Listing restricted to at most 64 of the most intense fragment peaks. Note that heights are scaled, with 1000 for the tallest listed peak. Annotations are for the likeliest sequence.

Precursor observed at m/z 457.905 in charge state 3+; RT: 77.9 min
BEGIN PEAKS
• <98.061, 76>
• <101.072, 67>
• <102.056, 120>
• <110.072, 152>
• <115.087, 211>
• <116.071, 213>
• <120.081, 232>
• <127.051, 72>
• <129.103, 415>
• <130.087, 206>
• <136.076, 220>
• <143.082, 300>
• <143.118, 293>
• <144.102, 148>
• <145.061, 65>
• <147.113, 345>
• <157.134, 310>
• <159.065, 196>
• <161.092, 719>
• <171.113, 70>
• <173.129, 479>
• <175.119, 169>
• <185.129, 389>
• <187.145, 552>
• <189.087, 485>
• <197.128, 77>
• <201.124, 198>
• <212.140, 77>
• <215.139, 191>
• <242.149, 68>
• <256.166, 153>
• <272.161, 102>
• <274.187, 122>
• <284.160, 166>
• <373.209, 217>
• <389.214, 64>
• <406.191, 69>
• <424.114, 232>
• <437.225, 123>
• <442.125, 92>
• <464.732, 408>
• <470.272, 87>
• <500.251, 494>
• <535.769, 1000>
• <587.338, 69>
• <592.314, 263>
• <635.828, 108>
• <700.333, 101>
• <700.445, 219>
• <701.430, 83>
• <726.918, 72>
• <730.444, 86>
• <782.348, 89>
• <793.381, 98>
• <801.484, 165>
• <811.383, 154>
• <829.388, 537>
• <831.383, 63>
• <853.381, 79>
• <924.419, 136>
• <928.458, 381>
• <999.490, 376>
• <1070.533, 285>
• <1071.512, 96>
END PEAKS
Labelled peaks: 147.113 -> y1, 829.388 -> y6, 928.458 -> y7, 464.732 -> y7(2+), 999.490 -> y8, 500.251 -> y8(2+), 1070.533 -> y9, 535.769 -> y9(2+), 592.314 -> y10(2+), 635.828 -> y11(2+), 189.087 -> b2, 373.209 -> b4, 129.103 -> y1-H2O, 130.087 -> y1-NH3, 811.383 -> y6-H2O, 406.191 -> y6-H2O(2+), 284.160 -> b3-H2O, 161.092 -> a2, 115.087 -> int AA-CO, 143.082 -> int AA, 143.118 -> int AV-CO, 157.134 -> int IA-CO, 171.113 -> int AV, 173.129 -> int SI-CO, 185.129 -> int IA, 201.124 -> int SI, 242.149 -> int AAV, 256.166 -> int IAA, 272.161 -> int SIA, 102.056 -> imm(E), 110.072 -> imm(H)
Leading candidate: TSIAAVEDH(cam)IMK
Confidence: outside chance, 30%
Also possible: TSIAAVED(cam)HIMK [outside chance, 15%]; TSIAAVEDHIM(cam)K [outside chance, 15%]; TSIAAVE(cam)DHIMK [outside chance, 10%]; anything else [outside chance, 30%]
The fragments leave the site open.
Precursor neutral mass: 1370.693 Da

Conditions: The analysed material came from Saccharomyces cerevisiae. Sample conditions: treatment: anti-FLAG pull-down (bait Xrn1-FLAG); extract: SDS-PAGE in-gel tryptic digest. Proteins were proteolysed with trypsin. Note that the data were acquired on Q Exactive with HCD fragmentation.